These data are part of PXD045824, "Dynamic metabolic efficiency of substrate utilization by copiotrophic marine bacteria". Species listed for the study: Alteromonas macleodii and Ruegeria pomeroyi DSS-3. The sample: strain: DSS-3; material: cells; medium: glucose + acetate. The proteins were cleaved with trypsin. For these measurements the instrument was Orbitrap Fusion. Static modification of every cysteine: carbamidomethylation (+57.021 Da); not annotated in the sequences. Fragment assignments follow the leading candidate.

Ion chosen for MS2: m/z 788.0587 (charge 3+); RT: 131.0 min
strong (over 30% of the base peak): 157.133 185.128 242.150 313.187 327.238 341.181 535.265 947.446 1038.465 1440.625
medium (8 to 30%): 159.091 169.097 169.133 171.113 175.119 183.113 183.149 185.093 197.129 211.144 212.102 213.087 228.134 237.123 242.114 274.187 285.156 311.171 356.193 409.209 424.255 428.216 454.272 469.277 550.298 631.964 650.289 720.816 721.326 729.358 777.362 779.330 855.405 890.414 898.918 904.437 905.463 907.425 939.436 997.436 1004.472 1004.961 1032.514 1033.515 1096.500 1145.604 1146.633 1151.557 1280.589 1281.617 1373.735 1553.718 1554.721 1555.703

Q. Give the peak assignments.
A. 175.119: y(1) +R, 535.265: y(5), 650.289: y(6) +D, 779.330: y(7) +E, 907.425: y(8) +K, 1038.465: y(9) +M, 1151.557: y(10) +I, 1280.589: y(11) +E, 1440.625: y(12) +C, 720.816: y(12)²⁺, 1553.718: y(13) +I, 777.362: y(13)²⁺, 855.405: y(15)²⁺ +GV, 898.918: y(16)²⁺ +S, 947.446: y(17)²⁺ +P, 1004.472: y(18)²⁺ +N, 185.128: b(2) +LA, 242.150: b(3) +G, 469.277: b(5) +LN, 890.414: y(8)-NH3, 157.133: a(2), 171.113: int(GL), 185.093: int(PS), 212.102: int(NP), 228.134: int(LN), 242.114: int(PSG), 285.156: int(GLN), 341.181: int(PSGV), 356.193: int(AGLN), 1554.721: y(13) iso1

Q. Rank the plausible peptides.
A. LAGLNPSGVICEIMKEDGTMAR (confident, 99%)

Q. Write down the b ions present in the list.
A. b2, b3 and b5.